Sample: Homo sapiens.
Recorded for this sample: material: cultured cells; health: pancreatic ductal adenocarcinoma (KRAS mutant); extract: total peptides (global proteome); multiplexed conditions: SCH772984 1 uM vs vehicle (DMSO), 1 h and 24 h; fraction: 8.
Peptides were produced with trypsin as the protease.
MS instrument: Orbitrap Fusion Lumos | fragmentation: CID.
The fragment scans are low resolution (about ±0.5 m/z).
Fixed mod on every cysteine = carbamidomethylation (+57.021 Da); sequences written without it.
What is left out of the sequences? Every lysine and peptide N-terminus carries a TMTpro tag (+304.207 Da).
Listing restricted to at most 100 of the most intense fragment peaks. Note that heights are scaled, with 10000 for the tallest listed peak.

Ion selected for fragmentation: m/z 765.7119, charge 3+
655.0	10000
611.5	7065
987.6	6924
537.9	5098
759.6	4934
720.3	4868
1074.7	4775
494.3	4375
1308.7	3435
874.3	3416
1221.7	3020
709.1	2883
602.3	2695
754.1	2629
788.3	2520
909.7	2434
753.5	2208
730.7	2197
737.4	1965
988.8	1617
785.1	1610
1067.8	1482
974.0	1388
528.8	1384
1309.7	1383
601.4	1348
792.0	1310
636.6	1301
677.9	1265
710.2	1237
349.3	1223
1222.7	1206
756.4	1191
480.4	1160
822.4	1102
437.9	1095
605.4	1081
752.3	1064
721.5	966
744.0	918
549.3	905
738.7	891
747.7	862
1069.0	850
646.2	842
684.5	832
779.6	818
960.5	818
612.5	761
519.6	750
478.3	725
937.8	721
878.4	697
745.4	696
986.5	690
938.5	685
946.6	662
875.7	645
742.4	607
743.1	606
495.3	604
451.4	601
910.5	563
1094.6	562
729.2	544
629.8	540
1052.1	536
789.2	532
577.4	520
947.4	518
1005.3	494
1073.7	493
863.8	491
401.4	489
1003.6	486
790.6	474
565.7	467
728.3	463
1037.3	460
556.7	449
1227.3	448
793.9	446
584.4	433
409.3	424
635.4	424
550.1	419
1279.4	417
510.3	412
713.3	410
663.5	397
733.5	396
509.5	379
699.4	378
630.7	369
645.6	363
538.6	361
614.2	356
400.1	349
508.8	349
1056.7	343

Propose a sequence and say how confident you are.
1) TAQDPGISPSQSLCAESSR	very high

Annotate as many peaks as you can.
| m/z | ion |
|---|---|
| 349.3 | y3 |
| 478.3 | y4 |
| 494.3 | b7^2 |
| 537.9 | b8^2 |
| 549.3 | y5 |
| 550.1 | y5 13C |
| 602.3 | y11-18^2 |
| 605.4 | b3 |
| 611.5 | y11^2 |
| 655.0 | y12^2 |
| 709.1 | y6 |
| 710.2 | y6 13C |
| 720.3 | b4 |
| 721.5 | b4 13C |
| 737.4 | b12^2 |
| 779.6 | y15-18^2 |
| 785.1 | b13-18^2 |
| 788.3 | y15^2 |
| 822.4 | y7 |
| 874.3 | b14^2 or b6 |
| 909.7 | b15^2 or y8 |
| 974.0 | b16^2 |
| 987.6 | b7 |
| 1074.7 | b8 |
| 1221.7 | y11 |
| 1222.7 | y11 13C |
| 1308.7 | y12 |
| 1309.7 | y12 13C |

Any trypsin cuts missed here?
Zero.

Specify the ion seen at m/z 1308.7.
It is y12 at m/z 1308.7: the last 12 residues (SPSQSLCAESSR), charge 1+.

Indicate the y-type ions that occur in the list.
y3, y4, y5, y6, y7, y11, y12 and y15.

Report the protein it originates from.
Cerebral cavernous malformations 2 protein (CCM2, Q9BSQ5), residues 157 to 175.